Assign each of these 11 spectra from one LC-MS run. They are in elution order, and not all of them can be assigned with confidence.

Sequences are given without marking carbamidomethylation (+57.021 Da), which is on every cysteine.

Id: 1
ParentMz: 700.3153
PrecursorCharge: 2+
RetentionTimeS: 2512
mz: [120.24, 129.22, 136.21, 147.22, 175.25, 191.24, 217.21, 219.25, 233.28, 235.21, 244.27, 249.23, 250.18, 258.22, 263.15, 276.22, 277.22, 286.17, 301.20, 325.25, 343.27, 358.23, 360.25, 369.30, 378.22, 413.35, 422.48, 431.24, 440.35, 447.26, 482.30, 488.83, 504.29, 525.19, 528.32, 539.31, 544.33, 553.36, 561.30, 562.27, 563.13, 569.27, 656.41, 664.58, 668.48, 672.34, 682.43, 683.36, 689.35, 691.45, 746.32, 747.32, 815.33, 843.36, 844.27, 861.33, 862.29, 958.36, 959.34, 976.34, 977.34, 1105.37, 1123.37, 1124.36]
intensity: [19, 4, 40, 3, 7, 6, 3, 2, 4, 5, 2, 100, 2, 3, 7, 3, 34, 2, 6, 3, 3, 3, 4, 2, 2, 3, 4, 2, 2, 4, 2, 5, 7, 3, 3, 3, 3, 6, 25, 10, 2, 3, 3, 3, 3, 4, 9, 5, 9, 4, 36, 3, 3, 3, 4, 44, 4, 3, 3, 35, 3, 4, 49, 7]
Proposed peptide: YIFDN(deam)GQGGSGQR
Conf.: near certain, 99%
Assigned peaks: [(120.24, "immonium F"), (175.25, "y1"), (249.23, "a2"), (277.22, "b2"), (286.17, "y2-NH3"), (343.27, "y3-NH3"), (360.25, "y3"), (447.26, "y4"), (504.29, "y5"), (539.31, "b4"), (544.33, "y6-NH3"), (561.30, "y6"), (562.27, "y6 13C"), (672.34, "y7-NH3"), (689.35, "y7"), (746.32, "y8"), (747.32, "y8 13C"), (843.36, "y9-H2O"), (861.33, "y9"), (862.29, "y9 13C"), (958.36, "y10-H2O"), (976.34, "y10"), (977.34, "y10 13C"), (1123.37, "y11"), (1124.36, "y11 13C")]

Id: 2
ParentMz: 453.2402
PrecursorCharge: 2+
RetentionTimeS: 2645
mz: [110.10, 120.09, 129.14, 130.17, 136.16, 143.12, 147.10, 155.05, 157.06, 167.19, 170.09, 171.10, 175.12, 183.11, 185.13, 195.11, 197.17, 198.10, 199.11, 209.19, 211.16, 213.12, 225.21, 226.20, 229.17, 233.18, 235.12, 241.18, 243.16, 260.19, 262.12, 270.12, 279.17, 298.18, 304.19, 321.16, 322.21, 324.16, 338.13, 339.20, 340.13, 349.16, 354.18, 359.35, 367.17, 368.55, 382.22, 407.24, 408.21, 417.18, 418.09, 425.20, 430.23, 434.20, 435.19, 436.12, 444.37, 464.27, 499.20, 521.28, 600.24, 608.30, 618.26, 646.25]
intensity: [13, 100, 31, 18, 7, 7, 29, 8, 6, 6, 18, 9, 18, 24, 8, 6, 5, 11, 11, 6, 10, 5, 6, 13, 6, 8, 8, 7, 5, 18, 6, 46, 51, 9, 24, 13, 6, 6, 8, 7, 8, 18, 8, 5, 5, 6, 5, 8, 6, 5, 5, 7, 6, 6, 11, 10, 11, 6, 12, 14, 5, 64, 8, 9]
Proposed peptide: D(-h2o)TVSGGFIK
Conf.: toss-up, 60%
Alternative assignments: DT(-h2o)VSGGFIK, long shot, 30%
Localization is not certain.
Assigned peaks (best match): [(120.09, "immonium F"), (129.14, "y1-H2O"), (147.10, "y1"), (199.11, "b2"), (243.16, "y2-NH3"), (260.19, "y2"), (270.12, "a3"), (298.18, "b3"), (354.18, "y7^2"), (367.17, "b4-H2O"), (407.24, "y3"), (444.37, "prec-H2O^2"), (464.27, "y4"), (499.20, "b6"), (521.28, "y5"), (608.30, "y6"), (618.26, "a7"), (646.25, "b7")]

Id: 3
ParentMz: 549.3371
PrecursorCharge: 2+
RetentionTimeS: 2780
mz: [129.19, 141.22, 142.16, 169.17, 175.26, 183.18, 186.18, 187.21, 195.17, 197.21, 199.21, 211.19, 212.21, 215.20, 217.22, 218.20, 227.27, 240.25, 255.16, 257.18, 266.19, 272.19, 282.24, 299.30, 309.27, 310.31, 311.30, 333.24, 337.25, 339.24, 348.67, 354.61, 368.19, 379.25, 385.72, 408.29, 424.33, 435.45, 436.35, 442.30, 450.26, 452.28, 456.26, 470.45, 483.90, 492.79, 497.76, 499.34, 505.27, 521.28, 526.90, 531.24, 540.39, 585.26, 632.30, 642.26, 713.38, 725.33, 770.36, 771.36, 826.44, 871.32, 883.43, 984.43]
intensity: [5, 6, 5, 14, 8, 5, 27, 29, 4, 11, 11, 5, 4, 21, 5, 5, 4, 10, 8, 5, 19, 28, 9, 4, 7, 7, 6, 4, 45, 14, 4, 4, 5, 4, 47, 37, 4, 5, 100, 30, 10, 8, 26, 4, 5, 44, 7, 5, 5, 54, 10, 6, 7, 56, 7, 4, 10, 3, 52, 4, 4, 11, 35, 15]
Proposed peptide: no peptide assigned

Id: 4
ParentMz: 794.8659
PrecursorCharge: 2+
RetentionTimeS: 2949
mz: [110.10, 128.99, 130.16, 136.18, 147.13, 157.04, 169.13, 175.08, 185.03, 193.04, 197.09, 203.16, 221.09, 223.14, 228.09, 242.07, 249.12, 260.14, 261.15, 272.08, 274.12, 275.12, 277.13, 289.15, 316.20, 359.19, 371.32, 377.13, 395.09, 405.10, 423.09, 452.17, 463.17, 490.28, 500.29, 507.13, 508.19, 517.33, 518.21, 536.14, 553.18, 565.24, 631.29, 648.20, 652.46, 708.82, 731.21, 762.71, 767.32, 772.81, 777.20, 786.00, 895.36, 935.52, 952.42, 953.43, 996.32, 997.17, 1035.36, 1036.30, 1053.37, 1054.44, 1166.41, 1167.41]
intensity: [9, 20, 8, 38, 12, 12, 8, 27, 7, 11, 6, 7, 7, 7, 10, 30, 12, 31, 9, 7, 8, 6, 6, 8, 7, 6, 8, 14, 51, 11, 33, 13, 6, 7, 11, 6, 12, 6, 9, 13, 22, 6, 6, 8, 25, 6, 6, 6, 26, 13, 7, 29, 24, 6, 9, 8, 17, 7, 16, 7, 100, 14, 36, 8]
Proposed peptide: N(deam)SGYIGTQDVTYNR
Conf.: near certain, 99%
Assigned peaks: [(136.18, "immonium Y"), (157.04, "y1-H2O"), (175.08, "y1"), (185.03, "b2-H2O"), (203.16, "b2"), (242.07, "b3-H2O"), (260.14, "b3"), (272.08, "y2-NH3"), (289.15, "y2"), (395.09, "a4"), (405.10, "b4-H2O"), (423.09, "b4"), (452.17, "y3"), (508.19, "a5"), (518.21, "b5-H2O"), (536.14, "b5"), (553.18, "y4"), (565.24, "a6"), (652.46, "y5"), (767.32, "y6"), (786.00, "prec-H2O^2"), (895.36, "y7"), (996.32, "y8"), (997.17, "y8 13C"), (1035.36, "y9-H2O"), (1053.37, "y9"), (1054.44, "y9 13C"), (1166.41, "y10"), (1167.41, "y10 13C")]

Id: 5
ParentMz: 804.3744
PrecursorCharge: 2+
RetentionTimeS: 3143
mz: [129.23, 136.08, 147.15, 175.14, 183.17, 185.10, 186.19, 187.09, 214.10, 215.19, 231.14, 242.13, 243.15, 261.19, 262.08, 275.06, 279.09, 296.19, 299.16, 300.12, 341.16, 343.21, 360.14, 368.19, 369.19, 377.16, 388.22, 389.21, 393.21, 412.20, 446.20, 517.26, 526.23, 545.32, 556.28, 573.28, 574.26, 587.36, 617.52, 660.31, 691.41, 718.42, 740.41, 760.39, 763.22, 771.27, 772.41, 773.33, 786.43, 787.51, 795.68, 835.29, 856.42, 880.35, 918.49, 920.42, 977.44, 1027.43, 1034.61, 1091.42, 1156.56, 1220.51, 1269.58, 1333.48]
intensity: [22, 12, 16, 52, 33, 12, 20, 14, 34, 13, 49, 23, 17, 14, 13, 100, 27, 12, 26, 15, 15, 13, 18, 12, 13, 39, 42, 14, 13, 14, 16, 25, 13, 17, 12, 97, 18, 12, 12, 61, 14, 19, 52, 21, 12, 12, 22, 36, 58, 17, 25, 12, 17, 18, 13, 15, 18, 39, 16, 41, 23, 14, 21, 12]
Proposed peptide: (ac)-TMLEGNM(ox)LSPVSDR
Conf.: very likely, 85%
Assigned peaks: [(175.14, "y1"), (275.06, "b2"), (360.14, "a3 or y3-NH3"), (377.16, "y3"), (388.22, "b3"), (389.21, "b3 13C"), (517.26, "b4"), (556.28, "b5-H2O or y5-NH3"), (573.28, "y5"), (574.26, "b5"), (660.31, "y6"), (773.33, "y7"), (835.29, "b7"), (920.42, "y8"), (1034.61, "y9"), (1091.42, "y10"), (1220.51, "y11")]

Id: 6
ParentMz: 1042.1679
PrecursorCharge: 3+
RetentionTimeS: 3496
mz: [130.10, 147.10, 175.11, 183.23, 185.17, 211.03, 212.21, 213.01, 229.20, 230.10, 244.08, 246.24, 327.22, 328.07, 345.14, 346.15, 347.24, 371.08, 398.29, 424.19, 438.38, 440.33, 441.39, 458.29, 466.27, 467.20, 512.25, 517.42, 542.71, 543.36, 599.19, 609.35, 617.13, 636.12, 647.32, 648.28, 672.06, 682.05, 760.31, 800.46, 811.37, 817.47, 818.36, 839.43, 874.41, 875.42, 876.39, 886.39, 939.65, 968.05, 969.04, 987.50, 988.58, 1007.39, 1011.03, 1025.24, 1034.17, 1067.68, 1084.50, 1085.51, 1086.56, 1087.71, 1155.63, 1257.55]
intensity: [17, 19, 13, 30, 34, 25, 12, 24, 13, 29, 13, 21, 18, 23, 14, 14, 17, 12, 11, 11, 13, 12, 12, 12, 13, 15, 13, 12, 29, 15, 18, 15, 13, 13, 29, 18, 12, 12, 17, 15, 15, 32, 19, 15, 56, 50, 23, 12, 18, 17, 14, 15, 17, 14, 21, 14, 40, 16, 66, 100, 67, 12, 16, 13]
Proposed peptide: IVDSN(-nh3)NNAQQNNTQTQDTAPLGGLGNETVK
Conf.: long shot, 35%
Alternative assignments: IVDSNN(-nh3)NAQQNNTQTQDTAPLGGLGNETVK, long shot, 20%; IVDSNNN(-nh3)AQQNNTQTQDTAPLGGLGNETVK, long shot, 10%
Localization is not certain.
Assigned peaks (best match): [(130.10, "y1-NH3"), (147.10, "y1"), (185.17, "a2"), (213.01, "b2"), (229.20, "y2-NH3"), (246.24, "y2"), (328.07, "b3"), (347.24, "y3"), (458.29, "y4-H2O"), (512.25, "b5"), (647.32, "y6"), (760.31, "y7"), (811.37, "b8"), (817.47, "y8"), (818.36, "y8 13C"), (874.41, "y9"), (987.50, "y10"), (1084.50, "y11"), (1155.63, "y12")]

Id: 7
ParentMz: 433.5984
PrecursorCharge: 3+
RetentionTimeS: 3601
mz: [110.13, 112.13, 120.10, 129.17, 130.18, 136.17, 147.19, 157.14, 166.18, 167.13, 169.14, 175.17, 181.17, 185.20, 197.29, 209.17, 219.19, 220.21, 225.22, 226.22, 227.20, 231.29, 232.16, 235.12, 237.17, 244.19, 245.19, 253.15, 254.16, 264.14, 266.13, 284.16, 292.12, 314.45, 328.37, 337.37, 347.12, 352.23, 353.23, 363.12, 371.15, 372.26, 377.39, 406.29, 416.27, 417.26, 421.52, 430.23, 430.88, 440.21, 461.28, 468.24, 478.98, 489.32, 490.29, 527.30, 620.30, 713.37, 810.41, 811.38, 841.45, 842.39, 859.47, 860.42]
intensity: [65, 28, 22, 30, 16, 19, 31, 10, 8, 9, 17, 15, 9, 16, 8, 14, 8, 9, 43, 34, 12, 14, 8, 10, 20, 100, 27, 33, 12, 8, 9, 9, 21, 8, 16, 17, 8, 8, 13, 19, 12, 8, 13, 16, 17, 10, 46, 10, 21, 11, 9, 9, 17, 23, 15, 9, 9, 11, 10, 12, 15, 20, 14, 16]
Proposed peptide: (+26)-LLVHPSVSPVPK
Conf.: very likely, 85%
Assigned peaks: [(110.13, "immonium H"), (112.13, "a1"), (147.19, "y1"), (225.22, "a2"), (235.12, "b2-H2O"), (244.19, "y2"), (253.15, "b2"), (264.14, "y5^2"), (337.37, "b6^2"), (352.23, "b3"), (421.52, "b8-H2O^2"), (430.23, "b8^2"), (440.21, "y4"), (478.98, "b9^2"), (489.32, "b4"), (527.30, "y5"), (713.37, "y7"), (810.41, "y8"), (859.47, "b8")]

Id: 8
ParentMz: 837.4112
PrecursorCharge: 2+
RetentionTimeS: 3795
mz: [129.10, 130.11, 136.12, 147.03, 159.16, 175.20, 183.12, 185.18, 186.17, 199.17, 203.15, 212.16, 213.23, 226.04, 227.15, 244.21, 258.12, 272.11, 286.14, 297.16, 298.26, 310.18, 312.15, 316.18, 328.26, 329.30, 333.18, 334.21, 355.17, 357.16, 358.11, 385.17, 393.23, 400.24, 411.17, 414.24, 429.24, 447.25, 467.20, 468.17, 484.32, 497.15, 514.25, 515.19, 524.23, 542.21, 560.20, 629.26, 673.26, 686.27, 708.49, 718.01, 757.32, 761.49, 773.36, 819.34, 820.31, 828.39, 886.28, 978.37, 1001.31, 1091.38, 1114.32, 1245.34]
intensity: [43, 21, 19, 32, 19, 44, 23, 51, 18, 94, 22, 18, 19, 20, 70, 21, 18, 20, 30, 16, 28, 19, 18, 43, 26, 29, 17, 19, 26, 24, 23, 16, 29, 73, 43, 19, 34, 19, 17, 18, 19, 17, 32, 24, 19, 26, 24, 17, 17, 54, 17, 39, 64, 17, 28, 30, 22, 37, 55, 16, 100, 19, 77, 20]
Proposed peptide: LITTMLDEAGN(deam)NAGPR
Conf.: toss-up, 50%
Alternative assignments: LITTMLDEAGNN(deam)AGPR, toss-up, 45%
Localization is not certain.
Assigned peaks (best match): [(175.20, "y1"), (199.17, "a2"), (227.15, "b2"), (272.11, "y2"), (310.18, "b3-H2O"), (312.15, "y3-NH3"), (328.26, "b3"), (329.30, "y3"), (400.24, "y4"), (411.17, "b4-H2O"), (429.24, "b4"), (497.15, "y5-NH3"), (514.25, "y5"), (542.21, "b5-H2O"), (560.20, "b5"), (629.26, "y6"), (673.26, "b6"), (686.27, "y7"), (757.32, "y8"), (828.39, "prec-H2O^2"), (886.28, "y9"), (1001.31, "y10"), (1114.32, "y11")]

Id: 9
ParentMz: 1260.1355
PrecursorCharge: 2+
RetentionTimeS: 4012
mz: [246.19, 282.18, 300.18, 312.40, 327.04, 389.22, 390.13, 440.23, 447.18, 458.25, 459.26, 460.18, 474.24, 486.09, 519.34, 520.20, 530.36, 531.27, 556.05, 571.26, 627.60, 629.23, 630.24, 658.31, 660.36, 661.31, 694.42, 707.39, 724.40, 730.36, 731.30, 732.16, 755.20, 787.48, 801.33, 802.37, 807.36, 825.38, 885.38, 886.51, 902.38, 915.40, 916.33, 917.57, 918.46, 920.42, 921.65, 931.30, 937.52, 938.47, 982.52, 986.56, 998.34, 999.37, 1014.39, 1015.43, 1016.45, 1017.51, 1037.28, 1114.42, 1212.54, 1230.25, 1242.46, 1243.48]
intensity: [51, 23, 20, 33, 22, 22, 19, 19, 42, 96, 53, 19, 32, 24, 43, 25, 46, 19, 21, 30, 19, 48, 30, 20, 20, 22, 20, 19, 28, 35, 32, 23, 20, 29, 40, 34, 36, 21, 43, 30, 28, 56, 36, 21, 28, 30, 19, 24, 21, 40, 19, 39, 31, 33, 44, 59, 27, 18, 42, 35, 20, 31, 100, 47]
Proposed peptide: VSLM(ox)TPYQVNQQVVN(deam)ATGNPDVK
Conf.: toss-up, 40%
Alternative assignments: VSLM(ox)TPYQVNQQVVNATGNPDVK with an M+1 precursor, long shot, 35%; VSLM(ox)TPYQVNQQVVNATGN(deam)PDVK, long shot, 15%
The extra dalton could be deamidation or an isotope peak.
Assigned peaks (best match): [(246.19, "y2"), (282.18, "b3-H2O"), (300.18, "b3"), (440.23, "y4-H2O"), (447.18, "b4"), (458.25, "y4"), (629.23, "y6"), (730.36, "y7"), (801.33, "y8"), (918.46, "b8-H2O"), (986.56, "y18^2"), (1015.43, "y10"), (1016.45, "y10 13C"), (1114.42, "y11"), (1242.46, "y12"), (1243.48, "y12 13C")]

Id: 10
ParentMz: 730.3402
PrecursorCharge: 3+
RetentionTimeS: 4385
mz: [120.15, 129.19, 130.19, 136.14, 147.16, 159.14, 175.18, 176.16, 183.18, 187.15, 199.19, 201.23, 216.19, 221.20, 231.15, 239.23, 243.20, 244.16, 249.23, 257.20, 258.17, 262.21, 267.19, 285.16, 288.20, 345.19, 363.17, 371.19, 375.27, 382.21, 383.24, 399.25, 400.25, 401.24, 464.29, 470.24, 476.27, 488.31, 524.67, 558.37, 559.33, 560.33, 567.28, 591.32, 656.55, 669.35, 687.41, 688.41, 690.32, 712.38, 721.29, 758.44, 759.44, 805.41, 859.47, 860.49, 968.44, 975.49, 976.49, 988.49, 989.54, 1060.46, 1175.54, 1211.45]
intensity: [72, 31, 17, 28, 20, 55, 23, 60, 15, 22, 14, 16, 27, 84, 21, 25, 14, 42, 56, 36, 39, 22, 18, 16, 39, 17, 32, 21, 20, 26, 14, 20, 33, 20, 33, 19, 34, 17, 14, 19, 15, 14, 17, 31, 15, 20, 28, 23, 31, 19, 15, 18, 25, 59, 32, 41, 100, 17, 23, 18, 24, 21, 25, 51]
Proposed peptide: unassigned

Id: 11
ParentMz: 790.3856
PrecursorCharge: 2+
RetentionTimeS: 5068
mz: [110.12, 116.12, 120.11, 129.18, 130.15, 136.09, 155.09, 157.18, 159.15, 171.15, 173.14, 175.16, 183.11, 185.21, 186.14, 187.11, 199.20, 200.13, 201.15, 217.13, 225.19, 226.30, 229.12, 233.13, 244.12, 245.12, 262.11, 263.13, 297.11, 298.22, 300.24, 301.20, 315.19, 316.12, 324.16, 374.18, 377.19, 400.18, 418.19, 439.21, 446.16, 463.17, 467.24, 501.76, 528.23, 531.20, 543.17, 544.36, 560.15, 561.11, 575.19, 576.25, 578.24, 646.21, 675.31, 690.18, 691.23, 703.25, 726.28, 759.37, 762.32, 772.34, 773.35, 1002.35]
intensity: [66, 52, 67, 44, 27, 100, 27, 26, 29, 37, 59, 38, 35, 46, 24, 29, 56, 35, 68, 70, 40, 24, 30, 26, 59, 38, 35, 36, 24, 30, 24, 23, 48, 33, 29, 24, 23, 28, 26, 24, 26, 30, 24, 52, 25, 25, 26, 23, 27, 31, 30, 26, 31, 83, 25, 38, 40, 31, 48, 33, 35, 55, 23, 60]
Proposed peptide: none found

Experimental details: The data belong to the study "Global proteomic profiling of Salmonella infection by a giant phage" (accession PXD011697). Organism: Salmonella phage SPN3US. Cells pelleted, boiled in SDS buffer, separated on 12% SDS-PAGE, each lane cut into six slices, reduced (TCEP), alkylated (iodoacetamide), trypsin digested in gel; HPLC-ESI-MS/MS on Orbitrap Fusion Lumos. The sample: material: cells; medium: M9CA medium with glucose. Enzyme: trypsin. Tandem mass spectra were obtained on Orbitrap Fusion Lumos. Fragment m/z values are accurate only to about 0.5.